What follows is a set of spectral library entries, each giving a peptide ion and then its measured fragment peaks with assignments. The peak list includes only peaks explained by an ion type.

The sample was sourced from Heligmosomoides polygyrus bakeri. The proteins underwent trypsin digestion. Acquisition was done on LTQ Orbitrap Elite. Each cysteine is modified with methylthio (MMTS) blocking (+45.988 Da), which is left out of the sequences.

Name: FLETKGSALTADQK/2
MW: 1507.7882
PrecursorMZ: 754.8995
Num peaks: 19
120.0800 15 F immonium
129.1012 41 y1-H2O
147.1119 20 y1
233.1643 66 a2
261.1596 45 b2
275.1707 45 y2
390.2011 42 b3
560.3016 27 b11++
562.2833 19 y5
624.8279 32 y12++
675.3683 14 y6
681.3684 29 y13++
745.8824 69 precursor-H2O++
833.4446 14 y8
890.4579 100 y9
1018.5510 32 y10
1119.6111 42 b11
1234.6351 37 b12
1248.6412 32 y12
ID confidence: 99%